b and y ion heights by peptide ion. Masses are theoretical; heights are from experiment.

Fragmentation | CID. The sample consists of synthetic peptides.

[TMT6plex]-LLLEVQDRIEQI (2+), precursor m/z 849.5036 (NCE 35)
343.254	193	b1
456.338	177	b2
500.775	16	y8 2+
569.422	145	b3
598.864	129	b8 2+
621.838	32	y10 2+
655.406	113	b9 2+
658.388	338	y5
698.465	338	b4
719.927	548	b10 2+
773.415	97	y6
783.956	999	b11 2+
797.533	129	b5
901.474	48	y7
925.592	81	b6
1000.542	210	y8
1040.619	258	b7
1129.585	161	y9
1242.669	177	y10
1355.753	177	y11
1438.847	32	b10

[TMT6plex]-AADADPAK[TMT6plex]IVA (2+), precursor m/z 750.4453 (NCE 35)
301.207	60	b1
372.244	40	b2
487.271	420	b3
558.308	40	b4
599.845	190	b8 2+
600.345	210	y10 2+
656.387	529	b9 2+
659.465	30	y4
673.335	999	b5
705.922	559	b10 2+
730.502	10	y5
827.555	879	y6
841.425	20	b7
942.582	40	y7
1013.619	220	y8
1128.646	30	y9
1199.683	40	y10

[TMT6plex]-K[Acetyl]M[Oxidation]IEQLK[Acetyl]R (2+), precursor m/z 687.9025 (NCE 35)
345.224	90	y2
395.223	40	b4 2+
400.276	739	b1
458.309	110	y3
459.252	40	b5 2+
515.794	30	b6 2+
547.311	140	b2
586.367	999	y4
600.847	20	b7 2+
660.395	250	b3
715.410	240	y5
789.438	529	b4
828.494	280	y6
917.496	190	b5
975.529	280	y7
1030.580	270	b6
1200.686	300	b7

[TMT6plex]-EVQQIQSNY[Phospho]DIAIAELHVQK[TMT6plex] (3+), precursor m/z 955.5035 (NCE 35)
359.213	120	b1
370.734	100	y4 2+
376.276	320	y1
427.276	120	y5 2+
458.281	160	b2
491.798	60	y6 2+
504.334	609	y2
527.316	150	y7 2+
583.858	130	y8 2+
586.340	290	b3
603.403	679	y3
619.377	140	y9 2+
675.919	100	y10 2+
714.398	480	b4
733.432	50	y11 2+
740.462	999	y4
827.482	899	b5
853.546	360	y5
854.947	200	y12 2+
911.969	210	y13 2+
982.588	280	y6
1019.514	30	y15 2+
1042.573	130	b7
1053.625	659	y7
1076.056	130	y16 2+
1131.554	629	b17 2+
1156.616	90	b8
1166.709	210	y8
1181.088	519	b18 2+
1204.115	20	y18 2+
1237.747	250	y9
1245.117	300	b19 2+
1253.649	90	y19 2+
1350.831	20	y10
1399.646	60	b9
1465.858	10	y11
1514.673	120	b10
1627.757	110	b11
1698.794	100	b12
1811.878	80	b13
1882.915	20	b14

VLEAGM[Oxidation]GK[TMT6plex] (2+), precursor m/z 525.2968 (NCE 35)
213.160	430	b2
319.181	70	y4 2+
342.202	320	b3
354.699	190	y5 2+
376.276	320	y1
413.239	310	b4
419.221	809	y6 2+
433.297	999	y2
470.261	150	b5
475.763	260	y7 2+
580.333	410	y3
617.296	330	b6
637.354	869	y4
674.318	100	b7
708.391	939	y5
837.434	310	y6

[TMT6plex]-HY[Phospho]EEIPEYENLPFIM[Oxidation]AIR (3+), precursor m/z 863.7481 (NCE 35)
359.240	30	y3
367.229	10	b1
432.244	40	y7 2+
434.676	50	b4 2+
488.786	20	y8 2+
491.218	100	b5 2+
506.276	70	y4
539.744	20	b6 2+
545.807	20	y9 2+
604.265	160	b7 2+
610.259	20	b2
619.360	80	y5
685.797	100	b8 2+
691.860	40	y11 2+
739.301	40	b3
750.318	200	b9 2+
756.382	40	y12 2+
766.428	60	y6
804.908	639	y13 2+
807.340	559	b10 2+
868.344	50	b4
912.408	40	b12 2+
976.565	100	y8
981.428	999	b5
985.942	70	b13 2+
990.493	20	y16 2+
1042.484	120	b14 2+
1078.481	30	b6
1090.608	120	y9
1116.002	80	b15 2+
1151.521	50	b16 2+
1207.523	120	b7
1219.650	40	y10
1370.587	30	b8
1382.714	40	y11
1608.809	10	y13
1726.756	10	b11

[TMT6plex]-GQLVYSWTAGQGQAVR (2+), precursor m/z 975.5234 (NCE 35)
287.192	70	b1
345.224	40	y3
415.250	430	b2
473.283	30	y4
528.334	589	b3
530.305	100	y5
627.403	729	b4
658.363	40	y6
715.385	250	y7
768.402	10	y14 2+
786.422	270	y8
790.466	430	b5
832.431	20	y15 2+
877.498	270	b6
887.469	410	y9
1063.577	140	b7
1073.549	310	y10
1160.581	649	y11
1164.625	190	b8
1235.662	100	b9
1292.684	60	b10
1323.644	999	y12
1420.742	120	b11
1422.712	380	y13
1477.764	30	b12
1535.797	190	y14
1605.822	70	b13
1663.855	40	y15
1676.859	40	b14
1775.928	110	b15

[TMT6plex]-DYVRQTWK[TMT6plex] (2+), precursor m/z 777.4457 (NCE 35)
345.197	50	b1
376.276	70	y1
474.285	10	y5 2+
508.260	30	b2
523.819	10	y6 2+
562.355	60	y2
589.811	10	b7 2+
605.351	999	y7 2+
607.329	40	b3
663.403	70	y3
763.430	40	b4
791.461	60	y4
891.489	10	b5
947.562	20	y5
992.536	20	b6
1046.631	10	y6
1178.616	40	b7
1209.694	50	y7